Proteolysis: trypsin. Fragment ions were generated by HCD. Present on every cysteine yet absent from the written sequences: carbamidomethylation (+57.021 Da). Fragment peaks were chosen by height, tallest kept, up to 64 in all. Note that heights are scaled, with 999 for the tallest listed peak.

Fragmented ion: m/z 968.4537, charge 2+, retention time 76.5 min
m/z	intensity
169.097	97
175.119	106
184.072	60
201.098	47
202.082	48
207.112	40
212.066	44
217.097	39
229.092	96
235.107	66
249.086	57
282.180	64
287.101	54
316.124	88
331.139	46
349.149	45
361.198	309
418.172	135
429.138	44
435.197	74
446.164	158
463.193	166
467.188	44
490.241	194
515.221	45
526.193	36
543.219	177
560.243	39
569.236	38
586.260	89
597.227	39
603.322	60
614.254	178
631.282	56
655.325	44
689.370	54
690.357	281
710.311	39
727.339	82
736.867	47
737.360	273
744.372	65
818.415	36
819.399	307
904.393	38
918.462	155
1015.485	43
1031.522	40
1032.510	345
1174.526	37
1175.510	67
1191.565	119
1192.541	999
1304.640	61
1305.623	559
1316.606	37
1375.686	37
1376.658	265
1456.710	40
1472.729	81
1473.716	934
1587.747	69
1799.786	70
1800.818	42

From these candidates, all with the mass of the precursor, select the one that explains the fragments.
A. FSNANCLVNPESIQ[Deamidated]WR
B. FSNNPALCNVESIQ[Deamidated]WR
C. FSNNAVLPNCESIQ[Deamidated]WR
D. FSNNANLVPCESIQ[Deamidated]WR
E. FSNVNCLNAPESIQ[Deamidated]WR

Answer B: FSNNPALCNVESIQ[Deamidated]WR. b and y ions matched: 9 for A, 21 for B, 12 for C, 12 for D and 9 for E.

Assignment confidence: confident, 99%
Peak annotations:
- 175.119: y1
- 361.198: y2
- 490.241: y3
- 603.322: y4
- 690.357: y5
- 819.399: y6
- 918.462: y7
- 1032.510: y8
- 1192.541: y9
- 1305.623: y10
- 1376.658: y11
- 1473.716: y12
- 737.360: y12^2
- 1587.747: y13
- 235.107: b2
- 349.149: b3
- 463.193: b4
- 560.243: b5
- 631.282: b6
- 744.372: b7
- 904.393: b8
- 1015.485: y8-NH3
- 1174.526: y9-H2O
- 1175.510: y9-NH3
- 217.097: b2-H2O
- 331.139: b3-H2O
- 446.164: b4-NH3
- 543.219: b5-NH3
- 614.254: b6-NH3
- 727.339: b7-NH3
- 207.112: a2
- 435.197: a4
- 169.097: PA internal
- 184.072: SN-H2O internal
- 201.098: NN-CO internal
- 202.082: SN internal
- 229.092: NN internal
- 282.180: PAL internal
- 316.124: SNN internal
- 655.325: PALCNV internal